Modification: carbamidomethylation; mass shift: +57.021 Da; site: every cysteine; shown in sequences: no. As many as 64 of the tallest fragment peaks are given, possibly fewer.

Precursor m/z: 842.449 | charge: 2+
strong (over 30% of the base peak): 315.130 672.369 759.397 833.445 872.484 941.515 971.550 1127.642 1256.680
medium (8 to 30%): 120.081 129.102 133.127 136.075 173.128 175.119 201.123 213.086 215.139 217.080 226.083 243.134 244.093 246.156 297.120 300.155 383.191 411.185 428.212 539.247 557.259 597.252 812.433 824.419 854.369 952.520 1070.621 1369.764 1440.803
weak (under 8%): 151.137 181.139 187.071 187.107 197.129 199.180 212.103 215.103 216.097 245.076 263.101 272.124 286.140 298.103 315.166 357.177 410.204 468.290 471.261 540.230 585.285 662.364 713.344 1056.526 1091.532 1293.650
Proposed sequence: QDALEGVVLSPSLEAR (firm)
Mods: none
Molecular formula: C72H122N20O26
Cleavages seen: 11 of 15
Protein: ATPase family AAA domain-containing protein 3A (ATAD3A, Q9NVI7)
Location: 312-327
Organism: Homo sapiens
Peaks accounted for: int(LS-CO) (173.128), y1 (175.119), int(DA) (187.071), int(LS) (201.123), int(LE-CO) (215.139), a2 (216.097), b2-H2O (226.083), int(LE) (243.134), b2 (244.093), y2 (246.156), int(SPS) (272.124), int(EGV) (286.140), b3-H2O (297.120), b3-NH3 (298.103), int(DAL) (300.155), b3 (315.130), b4-H2O (410.204), b4-NH3 (411.185), b4 (428.212), y4-NH3 (471.261), b5-H2O (539.247), b5-NH3 (540.230), b5 (557.259), b6-NH3 (597.252), y6 (672.369), b7 (713.344), y7 (759.397), parent-H2O^2 (833.445), y8 (872.484), y9 (971.550), y10 (1070.621), y11 (1127.642), y12 (1256.680), y13 (1369.764), y14 (1440.803)

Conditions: Sample from Homo sapiens. Fragmentation by HCD.